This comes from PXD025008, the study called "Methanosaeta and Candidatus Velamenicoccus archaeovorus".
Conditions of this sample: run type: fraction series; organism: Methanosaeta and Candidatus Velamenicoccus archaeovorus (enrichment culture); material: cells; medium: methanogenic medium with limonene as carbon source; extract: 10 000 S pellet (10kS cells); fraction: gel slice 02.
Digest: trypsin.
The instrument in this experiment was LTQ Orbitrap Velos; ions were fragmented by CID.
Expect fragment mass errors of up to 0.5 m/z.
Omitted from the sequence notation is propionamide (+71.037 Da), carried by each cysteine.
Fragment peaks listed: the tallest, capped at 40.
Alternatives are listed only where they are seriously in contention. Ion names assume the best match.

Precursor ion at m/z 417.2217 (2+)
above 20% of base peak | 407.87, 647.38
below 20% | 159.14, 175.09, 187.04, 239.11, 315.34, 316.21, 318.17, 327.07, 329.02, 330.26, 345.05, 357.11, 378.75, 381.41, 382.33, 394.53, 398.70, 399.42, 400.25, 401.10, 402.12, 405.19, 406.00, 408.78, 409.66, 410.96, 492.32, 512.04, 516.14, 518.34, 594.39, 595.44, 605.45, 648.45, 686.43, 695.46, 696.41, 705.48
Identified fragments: 318.17 y3, 518.34 y5, 647.38 y6, 187.04 b2, 316.21 b3, 516.14 b5, 159.14 a2, 407.87 prec-H2O(2+), 648.45 y6 iso1
Putative peptide: SVEVTGNK
How sure: 80%
Neutral mass: 832.429 Da